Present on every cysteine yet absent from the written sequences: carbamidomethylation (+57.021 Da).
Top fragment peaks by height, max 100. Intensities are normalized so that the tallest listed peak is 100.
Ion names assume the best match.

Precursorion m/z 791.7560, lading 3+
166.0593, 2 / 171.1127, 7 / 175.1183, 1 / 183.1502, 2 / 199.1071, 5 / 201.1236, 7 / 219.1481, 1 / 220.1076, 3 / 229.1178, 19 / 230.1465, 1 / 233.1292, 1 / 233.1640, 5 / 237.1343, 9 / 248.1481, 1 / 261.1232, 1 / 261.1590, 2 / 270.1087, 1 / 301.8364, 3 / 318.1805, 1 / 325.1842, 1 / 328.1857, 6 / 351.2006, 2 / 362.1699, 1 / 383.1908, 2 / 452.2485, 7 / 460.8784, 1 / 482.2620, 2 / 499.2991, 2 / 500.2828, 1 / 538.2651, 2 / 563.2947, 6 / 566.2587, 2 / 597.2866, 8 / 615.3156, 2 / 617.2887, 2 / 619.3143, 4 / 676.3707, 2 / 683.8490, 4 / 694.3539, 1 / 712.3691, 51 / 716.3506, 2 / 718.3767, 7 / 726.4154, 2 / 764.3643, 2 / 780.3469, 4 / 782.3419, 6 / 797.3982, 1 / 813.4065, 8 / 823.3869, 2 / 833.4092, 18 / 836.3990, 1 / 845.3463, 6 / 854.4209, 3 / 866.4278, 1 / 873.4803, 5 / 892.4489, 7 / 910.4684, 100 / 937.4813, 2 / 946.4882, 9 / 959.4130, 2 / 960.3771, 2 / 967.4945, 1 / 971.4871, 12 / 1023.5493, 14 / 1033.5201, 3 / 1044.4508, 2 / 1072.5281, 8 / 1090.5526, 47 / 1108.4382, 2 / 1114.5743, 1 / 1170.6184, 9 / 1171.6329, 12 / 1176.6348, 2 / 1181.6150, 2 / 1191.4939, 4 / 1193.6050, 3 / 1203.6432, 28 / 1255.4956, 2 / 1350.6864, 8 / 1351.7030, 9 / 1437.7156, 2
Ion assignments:
171.1127: int. GI
199.1071: int. PT
201.1236: int. IS
229.1178: int. DI
233.1292: int. PY-28
233.1640: int. IF-28
237.1343: b2
261.1232: int. PY
261.1590: int. IF
270.1087: int. PGD
318.1805: int. GIF
328.1857: int. DIV
351.2006: y3
362.1699: int. TPY
383.1908: int. PGDI
452.2485: y4
482.2620: int. PGDIV
566.2587: int. PYTGF
597.2866: int. PGDIVD
615.3156: y5
617.2887: int. PTPYTG
619.3143: b6
694.3539: y6-18
712.3691: y6
718.3767: b7
813.4065: y7
833.4092: b8
892.4489: y8-18
910.4684: y8
946.4882: b9
1023.5493: y9
1033.5201: b10
1072.5281: b11-18
1090.5526: b11
1170.6184: y10
1203.6432: b12
1350.6864: b13
Proposed peptide: VHPGDIVDISGIFLPTPYTGFK 99%
Mods: none
Formula: C113H169N25O31
Calculated monoisotopic mass: 2372.2416 Da
Error: +1.9 ppm
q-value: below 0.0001
Protein: DNA replication licensing factor MCM7 (MCM7, A0A8S8ZTP9)
Protein positions: 326-347
Taxon: Sordaria macrospora
Observed mass: 2372.246 Da
Order not fixed by the main ion series: V1-H2, P3-I6, G20-K22

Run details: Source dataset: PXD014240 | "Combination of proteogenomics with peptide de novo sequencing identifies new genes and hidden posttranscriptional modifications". organism=Sordaria macrospora. The protease used was trypsin.